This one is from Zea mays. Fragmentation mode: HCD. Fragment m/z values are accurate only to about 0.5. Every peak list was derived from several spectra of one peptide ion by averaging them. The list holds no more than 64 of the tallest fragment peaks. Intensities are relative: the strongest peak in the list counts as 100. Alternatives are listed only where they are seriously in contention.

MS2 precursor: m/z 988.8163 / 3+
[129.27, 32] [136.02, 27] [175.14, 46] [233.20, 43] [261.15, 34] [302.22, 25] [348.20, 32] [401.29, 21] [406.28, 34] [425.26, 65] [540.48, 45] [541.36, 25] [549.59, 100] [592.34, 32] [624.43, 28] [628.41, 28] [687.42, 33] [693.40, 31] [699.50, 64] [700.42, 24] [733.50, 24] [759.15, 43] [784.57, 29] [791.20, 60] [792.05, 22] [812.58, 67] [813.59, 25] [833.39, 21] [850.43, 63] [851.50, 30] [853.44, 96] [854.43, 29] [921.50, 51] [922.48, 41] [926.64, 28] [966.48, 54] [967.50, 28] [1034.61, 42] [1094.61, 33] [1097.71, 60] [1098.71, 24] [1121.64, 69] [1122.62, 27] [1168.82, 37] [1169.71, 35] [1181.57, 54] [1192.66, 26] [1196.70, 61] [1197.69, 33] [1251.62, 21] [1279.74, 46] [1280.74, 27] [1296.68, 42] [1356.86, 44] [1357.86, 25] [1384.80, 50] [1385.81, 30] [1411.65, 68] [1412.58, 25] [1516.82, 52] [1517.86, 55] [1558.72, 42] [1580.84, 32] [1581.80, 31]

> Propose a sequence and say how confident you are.
RVVC[Carbamidomethyl]LAINNGVSTPGM[Oxidation]SASLAYFDSYR 99%

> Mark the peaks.
Imm-Y 136.02, y1 175.14, y3 425.26, y4 540.48, b10(2+) 549.59, b5 628.41, y5 687.42, b6 699.50, b6 iso1 700.42, a7 784.57, y14(2+) 791.20, b7 812.58, b7 iso1 813.59, y6 850.43, y6 iso1 851.50, y7 921.50, b8 926.64, y8 1034.61, b10 1097.71, b10 iso1 1098.71, y9 1121.64, y9 iso1 1122.62, y10 1192.66, b11 1196.70, b11 iso1 1197.69, y11 1279.74, y11 iso1 1280.74, b13 1384.80, b13 iso1 1385.81, y14 1580.84, y14 iso1 1581.80